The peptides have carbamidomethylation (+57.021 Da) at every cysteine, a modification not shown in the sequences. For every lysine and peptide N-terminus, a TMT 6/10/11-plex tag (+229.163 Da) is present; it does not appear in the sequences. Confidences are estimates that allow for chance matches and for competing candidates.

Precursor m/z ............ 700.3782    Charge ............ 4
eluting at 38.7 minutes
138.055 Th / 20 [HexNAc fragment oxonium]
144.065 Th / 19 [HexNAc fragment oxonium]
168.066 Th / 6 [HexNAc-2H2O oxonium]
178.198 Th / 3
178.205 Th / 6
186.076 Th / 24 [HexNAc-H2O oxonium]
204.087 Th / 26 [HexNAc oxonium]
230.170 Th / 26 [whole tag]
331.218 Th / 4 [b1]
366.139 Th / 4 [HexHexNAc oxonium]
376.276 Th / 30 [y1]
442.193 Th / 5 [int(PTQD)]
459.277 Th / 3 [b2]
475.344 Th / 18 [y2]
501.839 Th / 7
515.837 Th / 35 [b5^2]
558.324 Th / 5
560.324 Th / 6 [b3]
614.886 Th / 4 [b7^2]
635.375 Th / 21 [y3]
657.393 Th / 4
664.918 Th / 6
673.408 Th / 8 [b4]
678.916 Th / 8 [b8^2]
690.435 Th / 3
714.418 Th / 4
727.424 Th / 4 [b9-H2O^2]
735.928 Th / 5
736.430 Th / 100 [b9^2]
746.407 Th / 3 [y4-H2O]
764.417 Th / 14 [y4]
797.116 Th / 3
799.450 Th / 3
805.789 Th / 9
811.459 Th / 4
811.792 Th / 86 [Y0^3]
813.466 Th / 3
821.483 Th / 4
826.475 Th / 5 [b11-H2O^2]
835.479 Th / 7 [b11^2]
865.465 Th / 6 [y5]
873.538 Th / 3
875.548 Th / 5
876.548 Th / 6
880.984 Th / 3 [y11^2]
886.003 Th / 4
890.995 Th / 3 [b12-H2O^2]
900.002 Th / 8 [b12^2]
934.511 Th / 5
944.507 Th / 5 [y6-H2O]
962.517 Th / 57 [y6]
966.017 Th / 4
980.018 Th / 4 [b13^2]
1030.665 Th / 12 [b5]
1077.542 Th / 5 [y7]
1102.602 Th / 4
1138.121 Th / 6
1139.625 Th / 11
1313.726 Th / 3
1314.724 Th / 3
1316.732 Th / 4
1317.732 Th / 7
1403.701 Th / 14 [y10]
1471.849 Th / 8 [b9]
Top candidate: TQTLKPTQDPTECVK + O-linked sugar of composition HexNAc1Hex1 (+365.132 Da) (site open)
Reliability: 0.90
Close rivals: none found

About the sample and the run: Species sampled: Mus musculus. Sample details: run type: fraction series; material: liver; genotype: Hlcs floxed; time: 24 h fasted; tmt mix: eGFP-injected control and iCre-injected Hlcs liver knockout; fraction: 6. The protease here was trypsin. Peptides were fragmented with HCD and the spectra were recorded on Orbitrap Fusion Lumos.